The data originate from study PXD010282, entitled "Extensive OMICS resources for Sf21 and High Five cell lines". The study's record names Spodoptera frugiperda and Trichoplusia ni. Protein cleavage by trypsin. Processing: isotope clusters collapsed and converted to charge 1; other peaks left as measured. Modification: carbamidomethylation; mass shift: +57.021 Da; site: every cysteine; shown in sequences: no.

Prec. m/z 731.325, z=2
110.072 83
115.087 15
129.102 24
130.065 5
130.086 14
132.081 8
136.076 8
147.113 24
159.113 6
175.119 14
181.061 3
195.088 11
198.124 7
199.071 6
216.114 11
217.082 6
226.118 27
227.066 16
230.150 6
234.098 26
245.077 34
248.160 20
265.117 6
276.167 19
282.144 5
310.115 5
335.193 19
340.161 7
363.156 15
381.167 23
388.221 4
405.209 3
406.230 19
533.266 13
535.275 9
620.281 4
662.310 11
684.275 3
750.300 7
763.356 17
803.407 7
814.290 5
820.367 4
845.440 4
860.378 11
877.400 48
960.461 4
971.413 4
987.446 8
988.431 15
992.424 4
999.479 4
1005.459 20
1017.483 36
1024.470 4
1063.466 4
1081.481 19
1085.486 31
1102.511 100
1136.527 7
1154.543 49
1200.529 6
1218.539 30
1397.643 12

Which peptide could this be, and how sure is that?
GWHGDNM[Oxidation]LEASTK - very high, 99%

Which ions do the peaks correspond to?
147.113: y1
248.160: y2
335.193: y3
406.230: y4
535.275: y5
1024.470: y9
1081.481: y10
1218.539: y11
381.167: b3
814.290: b7
129.102: y1-H2O
130.086: y1-NH3
230.150: y2-H2O
388.221: y4-H2O
845.440: y8-CH4SO
960.461: y9-CH4SO
1017.483: y10-CH4SO
1063.466: y10-H2O
1154.543: y11-CH4SO
1200.529: y11-H2O
363.156: b3-H2O
750.300: b7-CH4SO
992.424: b9-CH4SO
216.114: a2
310.115: internal-HGD
110.072: imm H

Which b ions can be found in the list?
b3 and b7.

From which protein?
Elongation factor 1-alpha (Q26487, Spodoptera frugiperda), residues 181 to 193 (other genes whose proteins hold it: 2).